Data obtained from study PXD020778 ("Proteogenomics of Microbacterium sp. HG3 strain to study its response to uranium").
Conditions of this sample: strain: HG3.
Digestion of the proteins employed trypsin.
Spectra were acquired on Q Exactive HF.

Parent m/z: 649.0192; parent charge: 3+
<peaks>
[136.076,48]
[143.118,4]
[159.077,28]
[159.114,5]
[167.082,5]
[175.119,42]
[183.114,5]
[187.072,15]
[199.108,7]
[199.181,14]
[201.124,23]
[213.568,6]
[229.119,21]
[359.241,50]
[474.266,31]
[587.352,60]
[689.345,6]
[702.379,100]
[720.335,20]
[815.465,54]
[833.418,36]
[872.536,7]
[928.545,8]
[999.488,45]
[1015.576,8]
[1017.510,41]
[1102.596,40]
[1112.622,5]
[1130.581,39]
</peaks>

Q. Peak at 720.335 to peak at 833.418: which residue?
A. Observed 113.083, residue mass 113.084, matched to leucine or isoleucine (L/I).

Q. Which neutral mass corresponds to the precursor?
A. Neutral mass: 1944.036 Da; formula: (m/z − 1.00728) × 3.

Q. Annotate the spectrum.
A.
imm. Y	136.076
a2	159.077
y1	175.119
internal SI-H2O	183.114
b2	187.072
internal SI	201.124
internal DL	229.119
y3	359.241
y4	474.266
y5	587.352
y6	702.379
b6	720.335
y7	815.465
b7	833.418
y8	928.545
b9-H2O	999.488
y9	1015.576
b9	1017.510
a10	1102.596
y10	1112.622
b10	1130.581

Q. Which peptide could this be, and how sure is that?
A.
* DAYVRDLPSIIDIDAIR: 99%

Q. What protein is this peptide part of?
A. Phosphoglucomutase (Alpha-D-glucose-1,6-bisphosphate-dependent) (pgm, A0ACD4B4C6, Microbacterium maritypicum), residues 210 to 226 (not unique: other genes encoding it, 1).

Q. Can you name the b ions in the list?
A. b2, b6, b7, b9 and b10.